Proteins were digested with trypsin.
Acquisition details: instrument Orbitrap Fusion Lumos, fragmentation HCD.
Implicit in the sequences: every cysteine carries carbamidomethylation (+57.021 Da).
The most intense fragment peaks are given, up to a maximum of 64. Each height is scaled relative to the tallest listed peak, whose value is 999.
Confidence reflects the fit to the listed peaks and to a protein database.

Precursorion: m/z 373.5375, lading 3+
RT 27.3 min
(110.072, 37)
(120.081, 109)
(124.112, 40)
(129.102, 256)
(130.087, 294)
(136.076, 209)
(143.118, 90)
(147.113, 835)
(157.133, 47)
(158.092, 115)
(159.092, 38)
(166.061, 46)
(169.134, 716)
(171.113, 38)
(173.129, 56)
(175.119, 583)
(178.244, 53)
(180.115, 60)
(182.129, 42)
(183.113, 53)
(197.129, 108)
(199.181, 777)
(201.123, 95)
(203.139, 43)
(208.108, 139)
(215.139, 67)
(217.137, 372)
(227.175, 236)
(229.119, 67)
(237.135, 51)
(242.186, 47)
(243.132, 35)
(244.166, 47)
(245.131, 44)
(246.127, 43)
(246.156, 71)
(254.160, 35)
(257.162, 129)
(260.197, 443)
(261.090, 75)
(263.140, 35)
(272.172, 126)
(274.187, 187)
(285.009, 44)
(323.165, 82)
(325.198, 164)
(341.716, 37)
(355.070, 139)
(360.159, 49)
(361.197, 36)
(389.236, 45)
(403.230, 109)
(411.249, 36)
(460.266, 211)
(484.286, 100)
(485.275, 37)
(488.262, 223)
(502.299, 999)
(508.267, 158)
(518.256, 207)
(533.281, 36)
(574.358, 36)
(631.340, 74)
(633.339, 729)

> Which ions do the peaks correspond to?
{"y1 +R": 175.12, "y2 +V": 274.19, "y3 +E": 403.23, "y4 +D": 518.26, "y5 +L": 631.34, "b2 +RP": 254.16, "b3 +A": 325.20, "b4 +Y": 488.26, "y1-NH3": 158.09, "y2-NH3": 257.16, "b2-NH3": 237.14, "a4": 460.27, "imm(Y)": 136.08}

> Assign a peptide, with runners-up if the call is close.
RPAYLDEVR, probability 99%